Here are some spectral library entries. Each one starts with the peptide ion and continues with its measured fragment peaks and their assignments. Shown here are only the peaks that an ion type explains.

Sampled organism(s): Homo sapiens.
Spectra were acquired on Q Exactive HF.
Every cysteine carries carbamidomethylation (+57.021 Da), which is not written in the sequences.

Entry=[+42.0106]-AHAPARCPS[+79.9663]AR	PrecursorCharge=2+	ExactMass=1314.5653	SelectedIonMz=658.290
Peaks
110.072 4 <imm. H>
112.087 3 <imm. R-NH3>
175.119 8 <y1>
246.155 2 <y2>
251.114 12 <b2>
322.151 7 <b3>
412.230 2 <y4-H3PO4>
448.730 3 <y8-H3PO4^2>
484.250 2 <y9-H3PO4^2>
609.302 100 <p-H3PO4^2>
896.453 3 <y8-H3PO4>
972.444 3 <b9-H3PO4>
1043.488 2 <b10-H3PO4>
Conf.: 99%